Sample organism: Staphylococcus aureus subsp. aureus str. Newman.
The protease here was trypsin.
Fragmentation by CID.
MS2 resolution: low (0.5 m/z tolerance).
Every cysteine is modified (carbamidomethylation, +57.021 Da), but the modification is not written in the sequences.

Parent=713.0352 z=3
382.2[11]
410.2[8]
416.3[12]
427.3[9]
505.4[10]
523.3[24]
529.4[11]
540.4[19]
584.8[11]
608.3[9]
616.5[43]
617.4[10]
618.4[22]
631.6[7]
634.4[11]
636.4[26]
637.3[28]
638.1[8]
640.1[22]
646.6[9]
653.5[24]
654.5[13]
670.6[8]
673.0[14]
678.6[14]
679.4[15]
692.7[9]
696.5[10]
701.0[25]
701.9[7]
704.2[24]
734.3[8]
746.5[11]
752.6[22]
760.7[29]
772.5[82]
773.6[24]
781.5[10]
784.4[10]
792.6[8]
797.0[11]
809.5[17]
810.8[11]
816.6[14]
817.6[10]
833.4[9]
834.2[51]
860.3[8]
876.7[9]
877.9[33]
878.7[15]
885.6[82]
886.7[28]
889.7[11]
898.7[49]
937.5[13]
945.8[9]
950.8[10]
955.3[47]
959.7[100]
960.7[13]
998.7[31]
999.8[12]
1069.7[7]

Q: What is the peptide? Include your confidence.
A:
  DIIEYFRPGDTLVLNDTR - 99%

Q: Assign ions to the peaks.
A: y4 at 505.4 | y5 at 618.4 | b5 at 634.4 | y13^2 at 752.6 | b13^2 at 760.7 | b6 at 781.5 | y14^2 at 834.2 | y15^2 at 898.7 | b7 at 937.5 | y16^2 at 955.3